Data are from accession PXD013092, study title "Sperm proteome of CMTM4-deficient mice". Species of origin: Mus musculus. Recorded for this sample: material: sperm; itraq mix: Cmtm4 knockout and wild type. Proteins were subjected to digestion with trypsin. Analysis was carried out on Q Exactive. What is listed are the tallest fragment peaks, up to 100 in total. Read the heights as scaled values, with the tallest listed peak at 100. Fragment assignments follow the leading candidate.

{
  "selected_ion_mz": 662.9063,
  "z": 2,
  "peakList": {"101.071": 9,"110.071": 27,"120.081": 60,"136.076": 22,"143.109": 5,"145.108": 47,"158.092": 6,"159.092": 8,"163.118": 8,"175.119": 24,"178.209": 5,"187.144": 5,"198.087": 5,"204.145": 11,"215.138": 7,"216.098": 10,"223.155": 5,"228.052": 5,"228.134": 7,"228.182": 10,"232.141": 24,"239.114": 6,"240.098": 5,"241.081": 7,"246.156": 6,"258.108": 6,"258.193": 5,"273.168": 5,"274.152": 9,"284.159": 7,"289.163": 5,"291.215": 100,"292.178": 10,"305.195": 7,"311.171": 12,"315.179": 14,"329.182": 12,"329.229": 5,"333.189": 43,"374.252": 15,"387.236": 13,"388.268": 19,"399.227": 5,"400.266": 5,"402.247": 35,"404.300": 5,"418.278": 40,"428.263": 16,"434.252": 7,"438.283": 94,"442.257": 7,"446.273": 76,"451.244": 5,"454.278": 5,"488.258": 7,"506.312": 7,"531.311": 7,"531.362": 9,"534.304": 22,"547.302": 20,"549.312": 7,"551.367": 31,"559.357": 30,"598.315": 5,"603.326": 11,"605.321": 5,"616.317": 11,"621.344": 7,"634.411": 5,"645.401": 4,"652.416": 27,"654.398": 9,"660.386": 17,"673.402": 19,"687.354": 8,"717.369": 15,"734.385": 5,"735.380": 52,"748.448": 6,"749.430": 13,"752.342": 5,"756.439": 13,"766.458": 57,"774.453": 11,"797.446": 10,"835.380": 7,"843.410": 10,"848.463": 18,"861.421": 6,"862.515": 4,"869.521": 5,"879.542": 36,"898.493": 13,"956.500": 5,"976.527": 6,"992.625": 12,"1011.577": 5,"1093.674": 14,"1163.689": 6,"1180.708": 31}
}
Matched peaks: y1 (291.215) | y2 (438.283) | y3 (551.367) | y4 (652.416) | y5 (766.458) | y6 (879.542) | y7 (992.625) | y8 (1093.674) | b1 (232.141) | b2 (333.189) | b3 (446.273) | b4 (559.357) | b5 (673.402) | b6 (774.453) | y5-H2O (748.448) | y5-NH3 (749.430) | y6-NH3 (862.515) | b2-H2O (315.179) | b3-H2O (428.263) | b6-H2O (756.439) | b7-H2O (869.521) | a1 (204.145) | a2 (305.195) | a3 (418.278) | a4 (531.362) | a5 (645.401) | precursor-NH3++ (654.398) | int. TL-CO (187.144) | int. NT-H2O (198.087) | int. TL (215.138) | int. NT (216.098) | int. IN (228.134) | int. INT-H2O (311.171) | int. INT (329.182) | imm(F) (120.081) | tag ion (145.108)
Possible peptides:
1. (itraq4)-STLINTLFK(itraq4) - 99%
Formula: C56[13C]6H105N13[15N]2O16
Backbone bonds with an ion: 8 of 8
Protein match: Septin-9 (Septin9, Q80UG5)
Species: Mus musculus
Observed mass: 1323.798 Da
Order not shown by the fragments: none